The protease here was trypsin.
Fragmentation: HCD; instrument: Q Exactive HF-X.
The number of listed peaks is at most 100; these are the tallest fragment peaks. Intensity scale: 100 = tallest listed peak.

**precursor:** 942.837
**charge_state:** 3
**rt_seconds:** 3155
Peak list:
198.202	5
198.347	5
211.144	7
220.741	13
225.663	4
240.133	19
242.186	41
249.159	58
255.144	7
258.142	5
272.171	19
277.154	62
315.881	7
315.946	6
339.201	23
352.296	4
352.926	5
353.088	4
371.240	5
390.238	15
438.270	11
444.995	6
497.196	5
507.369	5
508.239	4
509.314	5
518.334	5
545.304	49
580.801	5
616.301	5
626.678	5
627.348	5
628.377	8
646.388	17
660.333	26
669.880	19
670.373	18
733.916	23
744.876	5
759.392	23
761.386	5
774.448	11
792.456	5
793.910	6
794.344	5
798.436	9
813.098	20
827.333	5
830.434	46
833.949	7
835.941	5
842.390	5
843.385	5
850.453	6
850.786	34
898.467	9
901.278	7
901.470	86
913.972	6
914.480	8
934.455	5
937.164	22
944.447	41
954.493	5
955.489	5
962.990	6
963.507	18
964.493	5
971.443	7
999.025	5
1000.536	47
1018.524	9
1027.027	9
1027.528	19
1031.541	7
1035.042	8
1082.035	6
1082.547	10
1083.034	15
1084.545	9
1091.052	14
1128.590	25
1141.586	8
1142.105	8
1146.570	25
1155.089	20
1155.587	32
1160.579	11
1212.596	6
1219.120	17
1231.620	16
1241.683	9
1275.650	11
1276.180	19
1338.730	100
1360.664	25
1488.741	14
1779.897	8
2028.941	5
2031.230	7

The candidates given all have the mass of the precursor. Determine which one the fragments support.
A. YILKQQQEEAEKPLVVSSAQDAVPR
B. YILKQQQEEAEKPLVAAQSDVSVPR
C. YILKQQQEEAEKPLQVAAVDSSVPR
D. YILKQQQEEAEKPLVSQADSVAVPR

C (YILKQQQEEAEKPLQVAAVDSSVPR).

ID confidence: confident
Marked peaks: 272.171 = y2; 371.240 = y3; 545.304 = y5; 660.333 = y6; 759.392 = y7; 830.434 = y8; 901.470 = y9; 1000.536 = y10; 1128.590 = y11; 1241.683 = y12; 1338.730 = y13; 669.880 = y13++; 733.916 = y14++; 798.436 = y15++; 833.949 = y16++; 898.467 = y17++; 962.990 = y18++; 1027.027 = y19++; 1091.052 = y20++; 1155.089 = y21++; 1219.120 = y22++; 1275.650 = y23++; 850.786 = y23+++; 277.154 = b2; 390.238 = b3; 518.334 = b4; 646.388 = b5; 774.448 = b6; 1031.541 = b8; 1160.579 = b9; 580.801 = b9++; 1231.620 = b10; 1360.664 = b11; 1488.741 = b12; 744.876 = b12++; 913.972 = b15++; 963.507 = b16++; 999.025 = b17++; 1141.586 = b20++; 255.144 = y2-NH3; 954.493 = y18-NH3++; 1018.524 = y19-NH3++; 1082.035 = y20-H2O++; 1082.547 = y20-NH3++; 1146.570 = y21-NH3++; 628.377 = b5-H2O; 249.159 = a2; 937.164 = parent-NH3+++; 211.144 = internal PL; 240.133 = internal EK-H2O; 242.186 = internal LK; 258.142 = internal EK; 339.201 = internal PLQ; 438.270 = internal PLQV; 914.480 = b15++ isotope; 1027.528 = y19++ isotope; 1155.587 = y21++ isotope